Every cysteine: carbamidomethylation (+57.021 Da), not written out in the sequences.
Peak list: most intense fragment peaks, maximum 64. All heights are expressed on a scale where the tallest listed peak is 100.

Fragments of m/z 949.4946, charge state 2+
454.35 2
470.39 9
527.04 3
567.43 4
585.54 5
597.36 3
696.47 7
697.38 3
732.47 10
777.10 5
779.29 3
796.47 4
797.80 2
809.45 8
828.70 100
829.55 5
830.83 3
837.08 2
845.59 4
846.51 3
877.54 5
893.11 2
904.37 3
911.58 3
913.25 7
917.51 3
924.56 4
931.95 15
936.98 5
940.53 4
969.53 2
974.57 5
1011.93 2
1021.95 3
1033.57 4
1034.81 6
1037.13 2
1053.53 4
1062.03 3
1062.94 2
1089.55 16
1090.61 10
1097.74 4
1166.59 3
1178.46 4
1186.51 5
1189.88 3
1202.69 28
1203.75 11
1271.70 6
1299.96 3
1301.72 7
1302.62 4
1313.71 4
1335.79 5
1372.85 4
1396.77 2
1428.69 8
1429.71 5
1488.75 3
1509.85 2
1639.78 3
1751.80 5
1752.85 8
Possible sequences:
* IEPADAVIDEIM(+15.99)DPILK (confidence 0.99)
Formula: C84H140N18O29S; Theoretical neutral mass: 1896.9754 Da; Precursor error: -0.4 ppm; Share of listed intensity explained: 66%; Cleavages seen: 12 of 16; Neutral mass: 1896.975 Da
Annotated peaks:
y4	470.39
y5-H2O	567.43
y5	585.54
b6	597.36
b7	696.47
b7 isotope	697.38
y6	732.47
b8	809.45
y15²⁺	828.70
y7	845.59
y7 isotope	846.51
y16²⁺	893.11
b9	924.56
precursor-H2O²⁺	940.53
y8	974.57
b10	1053.53
y9	1089.55
y9 isotope	1090.61
b11	1166.59
y10	1202.69
y10 isotope	1203.75
y11	1301.72
y11 isotope	1302.62
b12	1313.71
y12	1372.85
b13	1428.69
b13 isotope	1429.71
b16	1751.80

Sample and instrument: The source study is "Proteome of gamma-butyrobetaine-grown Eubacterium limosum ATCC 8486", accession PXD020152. In terms of species, the sample is from Eubacterium limosum. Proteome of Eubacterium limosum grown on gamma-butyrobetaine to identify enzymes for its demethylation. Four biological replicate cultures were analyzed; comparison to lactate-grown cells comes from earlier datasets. Peptides were produced with trypsin as the protease. What were the spectra measured on? Orbitrap Fusion. Fragment tolerance: 0.5 m/z.